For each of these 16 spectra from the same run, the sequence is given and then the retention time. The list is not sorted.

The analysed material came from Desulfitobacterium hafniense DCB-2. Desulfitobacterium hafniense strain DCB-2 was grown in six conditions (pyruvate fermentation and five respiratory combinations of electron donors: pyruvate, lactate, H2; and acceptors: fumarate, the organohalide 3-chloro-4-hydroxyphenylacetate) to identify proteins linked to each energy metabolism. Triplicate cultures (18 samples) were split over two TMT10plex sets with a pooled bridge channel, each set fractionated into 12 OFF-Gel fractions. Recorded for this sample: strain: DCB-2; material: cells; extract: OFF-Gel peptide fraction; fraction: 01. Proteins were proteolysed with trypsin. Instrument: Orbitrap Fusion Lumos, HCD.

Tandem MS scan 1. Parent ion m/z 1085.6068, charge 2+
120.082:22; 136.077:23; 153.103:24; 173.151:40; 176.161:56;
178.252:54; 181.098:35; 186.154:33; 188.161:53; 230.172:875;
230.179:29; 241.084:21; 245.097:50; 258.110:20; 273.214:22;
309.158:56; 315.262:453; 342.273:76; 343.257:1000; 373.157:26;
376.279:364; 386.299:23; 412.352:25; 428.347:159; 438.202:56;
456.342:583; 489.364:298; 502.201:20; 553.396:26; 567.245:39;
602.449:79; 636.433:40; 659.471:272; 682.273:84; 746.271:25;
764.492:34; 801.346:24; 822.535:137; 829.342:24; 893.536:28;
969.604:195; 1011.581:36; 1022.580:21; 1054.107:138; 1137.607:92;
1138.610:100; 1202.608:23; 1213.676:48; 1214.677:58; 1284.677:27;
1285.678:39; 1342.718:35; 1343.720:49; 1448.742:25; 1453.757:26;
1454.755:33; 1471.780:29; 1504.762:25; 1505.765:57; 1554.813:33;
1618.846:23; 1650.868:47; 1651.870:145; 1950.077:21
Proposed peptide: [TMT6plex]-LLPM[Oxidation]QEEDFYGILK[TMT6plex] - very strong
Ions assigned:
120.08 F immonium
136.08 Y immonium
230.17 intact tag
245.10 int PM[Oxidation]
258.11 int QE
315.26 a1
343.26 b1
373.16 int PM[Oxidation]Q
376.28 y1
428.35 a2
456.34 b2
489.36 y2
502.20 int PM[Oxidation]QE
553.40 b3
602.45 y3
636.43 b4-CH4SO
659.47 y4
746.27 int PM[Oxidation]QEED
764.49 b5-CH4SO
822.54 y5
893.54 b6-CH4SO
969.60 y6
1022.58 b7-CH4SO
1137.61 b8-CH4SO
1138.61 b8-CH4SO iso1
1213.68 y8
1214.68 y8 iso1
1284.68 b9-CH4SO
1285.68 b9-CH4SO iso1
1342.72 y9
1343.72 y9 iso1
1453.76 y10-NH3
1454.76 y10-NH3 iso1
1504.76 b11-CH4SO
1650.87 y12-CH4SO
tR = 114.8 min

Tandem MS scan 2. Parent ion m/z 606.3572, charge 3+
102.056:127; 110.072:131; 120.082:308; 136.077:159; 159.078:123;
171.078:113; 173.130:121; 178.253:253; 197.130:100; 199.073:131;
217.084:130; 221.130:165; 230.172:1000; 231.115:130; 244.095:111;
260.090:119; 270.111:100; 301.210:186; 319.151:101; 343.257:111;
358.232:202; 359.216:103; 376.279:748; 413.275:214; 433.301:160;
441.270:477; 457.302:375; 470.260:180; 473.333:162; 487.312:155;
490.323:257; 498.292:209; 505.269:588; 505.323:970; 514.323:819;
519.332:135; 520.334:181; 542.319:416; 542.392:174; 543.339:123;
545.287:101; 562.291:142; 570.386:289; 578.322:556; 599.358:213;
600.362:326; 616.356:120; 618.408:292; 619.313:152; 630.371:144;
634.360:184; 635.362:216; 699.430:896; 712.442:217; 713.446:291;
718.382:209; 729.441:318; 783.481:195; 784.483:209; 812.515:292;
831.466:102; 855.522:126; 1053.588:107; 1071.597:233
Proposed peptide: [TMT6plex]-LNIELSGDQIEK[TMT6plex] - very strong
Ions assigned:
102.06 E immonium
230.17 intact tag
260.09 int SGD
343.26 b1
376.28 y1
457.30 b2
487.31 y2-H2O
505.32 y2
542.39 a3
570.39 b3
618.41 y3
699.43 b4
729.44 y4-NH3
812.52 b5
1053.59 b8-H2O
1071.60 b8
Probably co-isolated: [TMT6plex]-EGIALAAESLDSGK[TMT6plex] (3+, m/z 607.02): y2 433.30, y3 520.33, b4 600.36, y4 635.36, b5 713.45, b6 784.48, b7 855.52
tR = 94.5 min

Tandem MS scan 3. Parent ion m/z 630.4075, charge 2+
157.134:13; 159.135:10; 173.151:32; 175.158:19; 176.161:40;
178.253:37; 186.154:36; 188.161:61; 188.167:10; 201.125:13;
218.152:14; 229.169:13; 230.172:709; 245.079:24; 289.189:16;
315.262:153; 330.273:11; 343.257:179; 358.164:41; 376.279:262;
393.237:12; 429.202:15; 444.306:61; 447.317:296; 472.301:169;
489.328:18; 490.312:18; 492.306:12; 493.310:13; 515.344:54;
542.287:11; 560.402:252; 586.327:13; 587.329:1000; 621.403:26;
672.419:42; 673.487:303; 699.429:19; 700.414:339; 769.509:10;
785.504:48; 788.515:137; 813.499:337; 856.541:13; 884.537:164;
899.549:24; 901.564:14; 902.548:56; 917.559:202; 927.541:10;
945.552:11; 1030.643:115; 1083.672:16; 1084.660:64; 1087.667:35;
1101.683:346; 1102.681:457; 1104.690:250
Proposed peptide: [TMT6plex]-LEDILAK[TMT6plex] - very strong
Ions assigned:
230.17 intact tag
245.08 int ED
315.26 a1
343.26 b1
358.16 int EDI
376.28 y1
444.31 a2
447.32 y2
472.30 b2
560.40 y3
587.33 b3
621.40 prec-H2O++
672.42 a4
673.49 y4
700.41 b4
785.50 a5
788.52 y5
813.50 b5
856.54 a6
884.54 b6
899.55 y6-H2O
917.56 y6
tR = 98.4 min

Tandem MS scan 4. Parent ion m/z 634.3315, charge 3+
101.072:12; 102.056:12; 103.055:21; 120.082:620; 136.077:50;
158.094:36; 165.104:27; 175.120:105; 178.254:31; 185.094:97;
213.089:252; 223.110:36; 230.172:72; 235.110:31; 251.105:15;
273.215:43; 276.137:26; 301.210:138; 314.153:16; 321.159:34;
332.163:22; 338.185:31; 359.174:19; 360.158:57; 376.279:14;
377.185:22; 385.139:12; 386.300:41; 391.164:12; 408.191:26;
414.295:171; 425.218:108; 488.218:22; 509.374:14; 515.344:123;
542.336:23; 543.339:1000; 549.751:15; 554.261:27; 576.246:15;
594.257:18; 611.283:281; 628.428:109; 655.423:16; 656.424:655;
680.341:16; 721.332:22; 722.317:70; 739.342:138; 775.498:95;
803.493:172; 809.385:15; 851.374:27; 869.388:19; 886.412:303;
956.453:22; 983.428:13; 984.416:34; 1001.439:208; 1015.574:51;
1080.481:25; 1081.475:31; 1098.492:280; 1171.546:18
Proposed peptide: [TMT6plex]-ALELFPDFQGESYR - very strong
Ions assigned:
101.07 Q immonium
102.06 E immonium
120.08 F immonium
136.08 Y immonium
158.09 y1-NH3
175.12 y1
185.09 int PD-CO
213.09 int PD
223.11 int SY-CO
230.17 intact tag
251.11 int SY
273.22 a1
276.14 int FQ
301.21 b1
321.16 y2-NH3
338.19 y2
360.16 int FPD
386.30 a2
391.16 int DFQ
408.19 y3-NH3
414.30 b2
425.22 y3
488.22 int PDFQ
515.34 a3
543.34 b3
549.75 y9++
554.26 y4
594.26 y5-NH3
611.28 y5
628.43 a4
656.42 b4
721.33 y6-H2O
722.32 y6-NH3
739.34 y6
775.50 a5
803.49 b5
869.39 y7-NH3
886.41 y7
983.43 y8-H2O
984.42 y8-NH3
1001.44 y8
1015.57 b7
1080.48 y9-H2O
1081.48 y9-NH3
1098.49 y9
tR = 110.7 min

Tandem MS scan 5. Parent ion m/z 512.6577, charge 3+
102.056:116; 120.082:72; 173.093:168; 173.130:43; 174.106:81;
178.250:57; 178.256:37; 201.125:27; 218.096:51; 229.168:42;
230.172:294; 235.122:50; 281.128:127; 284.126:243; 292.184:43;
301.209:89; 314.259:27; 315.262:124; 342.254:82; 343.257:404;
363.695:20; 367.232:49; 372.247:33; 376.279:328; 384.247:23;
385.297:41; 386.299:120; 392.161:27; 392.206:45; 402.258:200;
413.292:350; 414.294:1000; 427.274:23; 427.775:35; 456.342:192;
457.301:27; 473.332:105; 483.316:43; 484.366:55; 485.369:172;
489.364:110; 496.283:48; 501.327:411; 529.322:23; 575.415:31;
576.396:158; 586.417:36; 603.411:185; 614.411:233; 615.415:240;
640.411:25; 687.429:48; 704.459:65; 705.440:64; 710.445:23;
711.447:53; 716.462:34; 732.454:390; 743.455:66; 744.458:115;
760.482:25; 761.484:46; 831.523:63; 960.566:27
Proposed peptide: [TMT6plex]-LLFEVESLK[TMT6plex] - very strong
Ions assigned:
102.06 E immonium
120.08 F immonium
230.17 intact tag
315.26 a1
343.26 b1
376.28 y1
456.34 b2
489.36 y2
575.42 a3
576.40 y3
603.41 b3
687.43 y4-H2O
704.46 a4
705.44 y4
732.45 b4
831.52 b5
960.57 b6
tR = 116.1 min

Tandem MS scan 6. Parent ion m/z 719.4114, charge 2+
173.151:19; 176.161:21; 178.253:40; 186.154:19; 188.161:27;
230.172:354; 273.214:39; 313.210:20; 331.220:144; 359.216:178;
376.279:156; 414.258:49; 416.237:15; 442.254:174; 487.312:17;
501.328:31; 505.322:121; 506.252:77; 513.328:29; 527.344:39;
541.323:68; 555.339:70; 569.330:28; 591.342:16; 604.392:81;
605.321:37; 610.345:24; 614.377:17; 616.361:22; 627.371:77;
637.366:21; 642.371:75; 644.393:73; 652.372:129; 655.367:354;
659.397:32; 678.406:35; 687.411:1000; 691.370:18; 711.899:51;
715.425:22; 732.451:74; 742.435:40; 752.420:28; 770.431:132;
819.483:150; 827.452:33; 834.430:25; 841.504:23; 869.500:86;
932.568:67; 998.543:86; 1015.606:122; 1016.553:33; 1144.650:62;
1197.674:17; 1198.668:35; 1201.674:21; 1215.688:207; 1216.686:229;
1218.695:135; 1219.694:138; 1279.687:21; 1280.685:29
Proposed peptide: [TMT6plex]-EM[Oxidation]LSQVEK[TMT6plex] - very strong
Ions assigned:
230.17 intact tag
331.22 a1
359.22 b1
376.28 y1
442.25 b2-CH4SO
487.31 y2-H2O
505.32 y2
506.25 b2
555.34 b3-CH4SO
591.34 a3
604.39 y3
642.37 b4-CH4SO
687.41 prec-CH4SO++
715.43 y4-NH3
732.45 y4
770.43 b5-CH4SO
819.48 y5
834.43 b5
869.50 b6-CH4SO
932.57 y6
998.54 b7-CH4SO
1015.61 y7-CH4SO
tR = 66.8 min

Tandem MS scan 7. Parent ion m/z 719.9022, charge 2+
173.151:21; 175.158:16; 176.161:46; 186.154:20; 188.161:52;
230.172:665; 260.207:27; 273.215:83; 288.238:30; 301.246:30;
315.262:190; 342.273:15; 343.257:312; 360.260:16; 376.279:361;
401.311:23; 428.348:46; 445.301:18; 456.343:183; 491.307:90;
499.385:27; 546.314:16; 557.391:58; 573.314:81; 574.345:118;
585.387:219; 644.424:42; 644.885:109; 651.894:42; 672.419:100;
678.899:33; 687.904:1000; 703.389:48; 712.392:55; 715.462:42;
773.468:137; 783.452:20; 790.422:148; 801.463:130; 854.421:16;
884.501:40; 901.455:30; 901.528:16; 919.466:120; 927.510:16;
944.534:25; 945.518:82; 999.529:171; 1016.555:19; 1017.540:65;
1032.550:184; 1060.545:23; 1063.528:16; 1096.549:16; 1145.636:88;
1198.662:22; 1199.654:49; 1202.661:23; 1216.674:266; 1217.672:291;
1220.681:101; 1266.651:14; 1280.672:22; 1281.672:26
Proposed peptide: [TMT6plex]-LLESEM[Oxidation]DK[TMT6plex] - very strong
Ions assigned:
230.17 intact tag
315.26 a1
343.26 b1
376.28 y1
428.35 a2
456.34 b2
491.31 y2
557.39 a3
574.35 y3-CH4SO
585.39 b3
644.42 a4
672.42 b4
687.90 prec-CH4SO++
703.39 y4-CH4SO
773.47 a5
783.45 b5-H2O
790.42 y5-CH4SO
801.46 b5
854.42 y5
884.50 b6-CH4SO
919.47 y6-CH4SO
999.53 b7-CH4SO
1032.55 y7-CH4SO
1063.53 b7
1096.55 y7
tR = 74.8 min

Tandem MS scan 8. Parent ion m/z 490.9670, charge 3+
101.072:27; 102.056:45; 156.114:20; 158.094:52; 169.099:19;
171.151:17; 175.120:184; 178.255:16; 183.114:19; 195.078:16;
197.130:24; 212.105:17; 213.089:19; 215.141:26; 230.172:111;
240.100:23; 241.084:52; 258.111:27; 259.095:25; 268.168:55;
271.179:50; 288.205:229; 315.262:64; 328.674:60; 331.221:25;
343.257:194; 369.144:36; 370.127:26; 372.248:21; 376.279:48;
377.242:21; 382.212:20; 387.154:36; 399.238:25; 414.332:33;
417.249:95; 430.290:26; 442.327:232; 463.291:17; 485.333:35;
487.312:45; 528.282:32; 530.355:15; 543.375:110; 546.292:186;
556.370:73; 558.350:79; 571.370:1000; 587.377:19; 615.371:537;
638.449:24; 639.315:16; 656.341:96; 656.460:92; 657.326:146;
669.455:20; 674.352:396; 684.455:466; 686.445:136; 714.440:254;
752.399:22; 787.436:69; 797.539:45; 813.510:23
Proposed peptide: [TMT6plex]-LVELIQEEIR - very strong
Ions assigned:
101.07 Q immonium
102.06 E immonium
158.09 y1-NH3
175.12 y1
230.17 intact tag
240.10 int QE-H2O
241.08 int EE-H2O
258.11 int QE
259.10 int EE
271.18 y2-NH3
288.21 y2
315.26 a1
328.67 y5-H2O++
343.26 b1
369.14 int QEE-H2O
387.15 int QEE
399.24 y3-H2O
414.33 a2
417.25 y3
442.33 b2
528.28 y4-H2O
543.38 a3
546.29 y4
571.37 b3
656.34 y5-H2O
656.46 a4
657.33 y5-NH3
674.35 y5
684.46 b4
787.44 y6
797.54 b5
tR = 114.0 min

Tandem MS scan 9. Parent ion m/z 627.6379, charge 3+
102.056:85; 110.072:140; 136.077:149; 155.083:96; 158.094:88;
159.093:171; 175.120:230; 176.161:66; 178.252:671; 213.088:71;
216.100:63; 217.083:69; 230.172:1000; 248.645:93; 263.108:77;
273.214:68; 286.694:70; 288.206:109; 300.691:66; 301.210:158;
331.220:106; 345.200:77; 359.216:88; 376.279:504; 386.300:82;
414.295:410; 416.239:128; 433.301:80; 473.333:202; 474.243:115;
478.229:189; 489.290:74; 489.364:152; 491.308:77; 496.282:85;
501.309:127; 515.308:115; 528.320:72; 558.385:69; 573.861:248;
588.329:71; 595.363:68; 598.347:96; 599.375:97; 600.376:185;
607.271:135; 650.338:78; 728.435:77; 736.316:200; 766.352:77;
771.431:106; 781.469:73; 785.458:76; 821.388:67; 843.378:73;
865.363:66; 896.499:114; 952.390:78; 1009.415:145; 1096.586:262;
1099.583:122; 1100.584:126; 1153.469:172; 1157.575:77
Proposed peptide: [TMT6plex]-ALWQGSGSEEESSER - very strong
Ions assigned:
102.06 E immonium
158.09 y1-NH3
159.09 W immonium
175.12 y1
230.17 intact tag
273.21 a1
301.21 b1
386.30 a2
414.30 b2
478.23 y4
600.38 b3
607.27 y5
728.44 b4
736.32 y6
785.46 b5
865.36 y7
952.39 y8
1009.42 y9
1153.47 y11
tR = 70.3 min

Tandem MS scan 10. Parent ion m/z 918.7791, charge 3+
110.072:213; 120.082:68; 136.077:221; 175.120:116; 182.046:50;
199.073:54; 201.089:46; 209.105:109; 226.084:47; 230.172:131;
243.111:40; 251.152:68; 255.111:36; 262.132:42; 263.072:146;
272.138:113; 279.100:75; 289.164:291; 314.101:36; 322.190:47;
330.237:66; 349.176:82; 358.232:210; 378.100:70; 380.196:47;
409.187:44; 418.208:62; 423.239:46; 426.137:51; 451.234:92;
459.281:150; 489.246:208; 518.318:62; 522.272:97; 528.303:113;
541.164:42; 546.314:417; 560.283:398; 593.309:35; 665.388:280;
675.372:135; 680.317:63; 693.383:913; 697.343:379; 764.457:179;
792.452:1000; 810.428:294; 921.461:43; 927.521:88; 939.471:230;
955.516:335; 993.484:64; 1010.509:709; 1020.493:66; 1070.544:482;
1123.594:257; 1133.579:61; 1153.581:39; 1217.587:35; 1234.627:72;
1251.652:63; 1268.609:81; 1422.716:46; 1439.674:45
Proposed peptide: [TMT6plex]-QTSFVYDM[Oxidation]DGNQIAELHAAENR - very strong
Ions assigned:
110.07 H immonium
120.08 F immonium
136.08 Y immonium
175.12 y1
201.09 int AE
209.11 int HA
230.17 intact tag
243.11 int NQ
251.15 int LH
263.07 int DM[Oxidation]
272.14 y2-NH3
279.10 int YD
289.16 y2
322.19 int LHA
330.24 a1
349.18 y6++
358.23 b1
378.10 int DM[Oxidation]D
380.20 int ELH
409.19 int HAAE
418.21 y3
426.14 int YDM[Oxidation]
451.23 int AELH
459.28 b2
489.25 y4
518.32 a3
528.30 b3-H2O
541.16 int YDM[Oxidation]D
546.31 b3
560.28 y5
665.39 a4
675.37 b4-H2O
680.32 y6-NH3
693.38 b4
697.34 y6
764.46 a5
792.45 b5
810.43 y7
921.46 y8-H2O
927.52 a6
939.47 y8
955.52 b6
993.48 y9-NH3
1010.51 y9
1070.54 b7
1123.59 y10
1153.58 b8-CH4SO
1217.59 b8
1234.63 y11-NH3
1251.65 y11
1268.61 b9-CH4SO
1422.72 y13
1439.67 b11-CH4SO
tR = 81.0 min

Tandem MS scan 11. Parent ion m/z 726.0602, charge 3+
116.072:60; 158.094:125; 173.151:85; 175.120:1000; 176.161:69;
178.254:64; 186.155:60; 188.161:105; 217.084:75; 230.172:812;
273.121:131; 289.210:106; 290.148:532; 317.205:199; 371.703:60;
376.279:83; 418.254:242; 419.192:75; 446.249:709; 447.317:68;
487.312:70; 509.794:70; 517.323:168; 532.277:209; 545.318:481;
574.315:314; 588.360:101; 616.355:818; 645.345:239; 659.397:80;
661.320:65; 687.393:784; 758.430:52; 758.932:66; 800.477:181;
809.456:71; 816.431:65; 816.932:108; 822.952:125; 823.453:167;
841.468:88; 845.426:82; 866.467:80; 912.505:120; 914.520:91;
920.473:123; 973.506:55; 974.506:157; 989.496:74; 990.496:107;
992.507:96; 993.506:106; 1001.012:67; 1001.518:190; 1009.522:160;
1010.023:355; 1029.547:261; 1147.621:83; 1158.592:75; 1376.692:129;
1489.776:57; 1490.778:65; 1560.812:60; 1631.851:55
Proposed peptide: [TMT6plex]-SEVAAINDEK[TMT6plex]EIEDR - very strong
Ions assigned:
158.09 y1-NH3
175.12 y1
230.17 intact tag
273.12 y2-NH3
289.21 a1
290.15 y2
317.21 b1
418.25 a2
419.19 y3
446.25 b2
487.31 int EK[TMT6plex]
509.79 y6++
517.32 a3
532.28 y4
545.32 b3
574.32 y7++
588.36 a4
616.36 b4
659.40 a5
661.32 y5
687.39 b5
758.43 b10++
758.93 b10++ iso1
800.48 b6
816.43 y12++
816.93 y12++ iso1
822.95 b11++
823.45 b11++ iso1
914.52 b7
1029.55 b8
1147.62 y7
1158.59 b9
1376.69 y9
1489.78 y10
1490.78 y10 iso1
1560.81 y11
1631.85 y12
tR = 71.7 min

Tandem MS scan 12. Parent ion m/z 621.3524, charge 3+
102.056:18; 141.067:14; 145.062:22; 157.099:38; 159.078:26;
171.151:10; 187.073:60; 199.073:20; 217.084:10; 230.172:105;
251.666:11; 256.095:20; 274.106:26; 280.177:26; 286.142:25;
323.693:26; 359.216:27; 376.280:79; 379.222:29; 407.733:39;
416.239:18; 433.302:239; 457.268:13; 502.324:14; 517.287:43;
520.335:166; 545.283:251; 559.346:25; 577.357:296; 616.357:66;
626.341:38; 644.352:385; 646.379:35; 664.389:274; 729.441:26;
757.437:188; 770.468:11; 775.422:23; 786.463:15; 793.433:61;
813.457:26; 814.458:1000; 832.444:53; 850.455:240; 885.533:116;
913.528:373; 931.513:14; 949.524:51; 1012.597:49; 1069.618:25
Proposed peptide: [TMT6plex]-EGEVLGVVGESGSGK[TMT6plex] - very strong
Ions assigned:
102.06 E immonium
145.06 int SG
157.10 int GV
159.08 int GE-CO
187.07 int GE
199.07 int ES-H2O
217.08 int ES
230.17 intact tag
251.67 y3-H2O++
256.10 int GES-H2O
274.11 int GES
280.18 y4-H2O++
286.14 int GEV
323.69 y5-H2O++
359.22 b1
376.28 y1
416.24 b2
433.30 y2
502.32 y3-H2O
517.29 a3
520.34 y3
545.28 b3
559.35 y4-H2O
577.36 y4
616.36 a4
626.34 b4-H2O
644.35 b4
646.38 y5-H2O
664.39 y5
729.44 a5
757.44 b5
775.42 y6-H2O
786.46 a6
793.43 y6
814.46 b6
832.44 y7-H2O
850.46 y7
885.53 a7
913.53 b7
931.51 y8-H2O
949.52 y8
1012.60 b8
1069.62 b9
tR = 83.0 min

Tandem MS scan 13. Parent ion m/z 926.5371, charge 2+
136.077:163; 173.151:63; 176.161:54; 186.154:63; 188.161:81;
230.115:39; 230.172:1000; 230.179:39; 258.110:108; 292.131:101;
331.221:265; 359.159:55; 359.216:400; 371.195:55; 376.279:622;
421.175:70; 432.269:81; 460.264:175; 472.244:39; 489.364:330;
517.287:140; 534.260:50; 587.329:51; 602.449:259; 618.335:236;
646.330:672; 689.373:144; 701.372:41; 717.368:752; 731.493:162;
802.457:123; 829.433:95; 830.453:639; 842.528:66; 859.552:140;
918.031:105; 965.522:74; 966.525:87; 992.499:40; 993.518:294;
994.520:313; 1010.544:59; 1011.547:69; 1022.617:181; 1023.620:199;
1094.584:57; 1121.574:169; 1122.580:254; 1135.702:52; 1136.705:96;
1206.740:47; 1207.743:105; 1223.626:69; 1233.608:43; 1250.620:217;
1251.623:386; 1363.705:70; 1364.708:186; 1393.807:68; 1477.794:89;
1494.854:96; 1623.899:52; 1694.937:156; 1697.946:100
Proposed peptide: [TMT6plex]-ETGEALYQELLK[TMT6plex] - very strong
Ions assigned:
136.08 Y immonium
230.12 int QE-CO
230.17 intact tag
258.11 int QE
292.13 int YQ
331.22 a1
359.16 int TGEA
359.22 b1
371.20 int QEL
376.28 y1
421.18 int YQE
432.27 a2
460.26 b2
489.36 y2
517.29 b3
534.26 int LYQE
602.45 y3
618.34 a4
646.33 b4
689.37 a5
717.37 b5
731.49 y4
802.46 a6
830.45 b6
842.53 y5-NH3
859.55 y5
965.52 a7
966.53 a7 iso1
993.52 b7
994.52 b7 iso1
1022.62 y6
1023.62 y6 iso1
1121.57 b8
1135.70 y7
1206.74 y8
1250.62 b9
1363.71 b10
tR = 103.2 min

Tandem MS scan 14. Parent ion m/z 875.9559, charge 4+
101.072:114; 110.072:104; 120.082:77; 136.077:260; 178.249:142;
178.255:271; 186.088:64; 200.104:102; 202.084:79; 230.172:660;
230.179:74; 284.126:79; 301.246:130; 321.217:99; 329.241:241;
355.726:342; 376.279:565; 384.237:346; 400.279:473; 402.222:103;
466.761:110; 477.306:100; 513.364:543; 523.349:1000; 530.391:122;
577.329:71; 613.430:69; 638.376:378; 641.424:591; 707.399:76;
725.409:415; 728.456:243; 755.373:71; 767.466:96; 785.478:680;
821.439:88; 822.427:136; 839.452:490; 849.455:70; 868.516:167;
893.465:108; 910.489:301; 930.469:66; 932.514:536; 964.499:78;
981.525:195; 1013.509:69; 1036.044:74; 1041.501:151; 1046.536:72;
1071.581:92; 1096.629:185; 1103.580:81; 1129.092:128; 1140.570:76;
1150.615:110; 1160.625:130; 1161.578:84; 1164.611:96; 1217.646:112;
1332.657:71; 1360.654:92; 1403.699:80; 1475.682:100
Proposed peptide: [TMT6plex]-VALQSGM[Oxidation]IDGYVSERPEGVSAQAANSDFK[TMT6plex] - very strong
Ions assigned:
101.07 Q immonium
120.08 F immonium
136.08 Y immonium
186.09 int AN
200.10 int AQ
202.08 int NS
230.17 intact tag
284.13 int PEG
301.25 a1
329.24 b1
376.28 y1
400.28 b2
513.36 b3
523.35 y2
613.43 a4
638.38 y3
641.42 b4
707.40 y4-H2O
725.41 y4
728.46 b5
767.47 b6-H2O
785.48 b6
821.44 y5-H2O
822.43 y5-NH3
839.45 y5
868.52 b7-CH4SO
893.47 y6-NH3
910.49 y6
932.51 b7
964.50 y7-NH3
981.53 y7
1096.63 b9-CH4SO
1160.63 b9
1217.65 b10
tR = 88.4 min

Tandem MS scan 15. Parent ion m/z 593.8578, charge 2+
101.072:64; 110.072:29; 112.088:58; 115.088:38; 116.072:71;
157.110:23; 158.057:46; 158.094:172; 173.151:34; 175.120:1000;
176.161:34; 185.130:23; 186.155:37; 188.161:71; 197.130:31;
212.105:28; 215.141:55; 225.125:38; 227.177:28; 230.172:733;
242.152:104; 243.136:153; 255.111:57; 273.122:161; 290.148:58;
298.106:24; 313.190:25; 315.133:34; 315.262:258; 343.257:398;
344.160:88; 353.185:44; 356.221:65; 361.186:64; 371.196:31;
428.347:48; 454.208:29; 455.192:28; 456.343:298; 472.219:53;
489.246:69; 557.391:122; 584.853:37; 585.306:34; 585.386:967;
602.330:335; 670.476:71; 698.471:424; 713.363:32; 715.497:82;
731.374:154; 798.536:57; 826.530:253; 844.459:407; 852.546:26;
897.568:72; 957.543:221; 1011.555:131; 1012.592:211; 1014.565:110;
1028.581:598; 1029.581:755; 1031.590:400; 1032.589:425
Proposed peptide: [TMT6plex]-LLELQADR - very strong
Ions assigned:
101.07 Q immonium
112.09 R-NH3 immonium
157.11 y1-H2O
158.09 y1-NH3
175.12 y1
215.14 int LE-CO
225.13 int LE-H2O
230.17 intact tag
242.15 int LQ
243.14 int LE
273.12 y2-NH3
290.15 y2
313.19 int LQA
315.13 int QAD
315.26 a1
343.26 b1
344.16 y3-NH3
353.19 int ELQ-H2O
356.22 int LEL
361.19 y3
371.20 int ELQ
428.35 a2
456.34 b2
472.22 y4-NH3
489.25 y4
557.39 a3
584.85 prec-H2O++
585.31 y5-NH3
585.39 b3
602.33 y5
670.48 a4
698.47 b4
713.36 y6-H2O
731.37 y6
798.54 a5
826.53 b5
844.46 y7
897.57 b6
1012.59 b7
tR = 85.0 min

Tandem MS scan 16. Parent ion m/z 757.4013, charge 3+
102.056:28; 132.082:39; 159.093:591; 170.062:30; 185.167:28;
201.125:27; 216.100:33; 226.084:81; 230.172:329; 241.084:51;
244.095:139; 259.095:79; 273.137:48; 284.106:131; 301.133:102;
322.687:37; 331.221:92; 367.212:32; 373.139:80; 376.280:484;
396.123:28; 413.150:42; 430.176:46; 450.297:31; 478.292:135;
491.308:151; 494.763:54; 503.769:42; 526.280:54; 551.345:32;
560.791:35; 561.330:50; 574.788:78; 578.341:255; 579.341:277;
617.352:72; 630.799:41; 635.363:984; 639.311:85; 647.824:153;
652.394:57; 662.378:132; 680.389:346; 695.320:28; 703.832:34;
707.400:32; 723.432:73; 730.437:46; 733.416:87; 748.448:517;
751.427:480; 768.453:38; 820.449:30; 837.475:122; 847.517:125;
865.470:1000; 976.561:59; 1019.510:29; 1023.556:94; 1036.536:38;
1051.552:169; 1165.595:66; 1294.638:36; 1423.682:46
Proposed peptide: [TMT6plex]-TFTTANWNEEVLGSDK[TMT6plex] - very strong
Ions assigned:
102.06 E immonium
159.09 W immonium
216.10 int NE-CO
226.08 int NE-H2O
230.17 intact tag
241.08 int EE-H2O
244.10 int NE
259.10 int EE
273.14 int NW-CO
301.13 int NW
331.22 b1
373.14 int NEE
376.28 y1
430.18 int WNE
450.30 a2
478.29 b2
491.31 y2
551.35 a3
561.33 b3-H2O
578.34 y3
579.34 b3
617.35 y4-H2O
635.36 y4
652.39 a4
662.38 b4-H2O
680.39 b4
723.43 a5
730.44 y5-H2O
733.42 b5-H2O
748.45 y5
751.43 b5
837.48 a6
847.52 y6
865.47 b6
976.56 y7
1023.56 a7
1051.55 b7
1165.60 b8
1294.64 b9
1423.68 b10
tR = 96.8 min